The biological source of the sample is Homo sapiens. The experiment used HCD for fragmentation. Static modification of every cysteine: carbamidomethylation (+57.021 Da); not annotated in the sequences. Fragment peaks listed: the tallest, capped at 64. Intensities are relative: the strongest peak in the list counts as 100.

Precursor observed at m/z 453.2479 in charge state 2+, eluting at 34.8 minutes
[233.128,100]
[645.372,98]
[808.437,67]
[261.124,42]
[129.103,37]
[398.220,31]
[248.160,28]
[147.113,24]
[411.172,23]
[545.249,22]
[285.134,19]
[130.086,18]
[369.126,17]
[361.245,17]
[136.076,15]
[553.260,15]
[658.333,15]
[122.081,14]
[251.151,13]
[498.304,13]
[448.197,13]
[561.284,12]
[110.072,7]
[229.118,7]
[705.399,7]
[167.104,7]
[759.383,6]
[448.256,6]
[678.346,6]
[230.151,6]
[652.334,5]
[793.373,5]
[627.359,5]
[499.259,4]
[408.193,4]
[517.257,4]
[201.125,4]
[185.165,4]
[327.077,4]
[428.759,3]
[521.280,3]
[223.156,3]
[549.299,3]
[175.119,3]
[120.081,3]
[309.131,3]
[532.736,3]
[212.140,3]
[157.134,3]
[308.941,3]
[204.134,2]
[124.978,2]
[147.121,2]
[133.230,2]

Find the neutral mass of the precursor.
Applying (m/z − 1.00728) × 2 yields 904.481 Da.

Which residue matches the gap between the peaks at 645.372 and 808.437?
It works out to 163.065, which fits tyrosine (Y) (residue mass 163.063).

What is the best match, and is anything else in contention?
PYFHITK (0.99)

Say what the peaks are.
110.07: imm H, 120.08: imm F, 129.10: y1-H2O, 130.09: y1-NH3, 136.08: imm Y, 147.11: y1, 223.16: int HI-CO, 230.15: y2-H2O, 233.13: a2, 248.16: y2, 251.15: int HI, 261.12: b2, 285.13: int FH, 361.25: y3, 398.22: int FHI, 408.19: b3, 448.20: int YFH, 498.30: y4, 517.26: a4, 545.25: b4, 561.28: int YFHI, 627.36: y5-H2O, 645.37: y5, 658.33: b5, 759.38: b6, 808.44: y6

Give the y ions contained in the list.
y1, y2, y3, y4, y5 and y6.

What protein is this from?
Conserved oligomeric Golgi complex subunit 8 (COG8, Q96MW5), residues 267 to 273.

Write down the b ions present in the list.
b2, b3, b4, b5 and b6.

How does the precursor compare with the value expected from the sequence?
The calculated m/z equals 453.2476; accordingly, the error equals +0.6 ppm.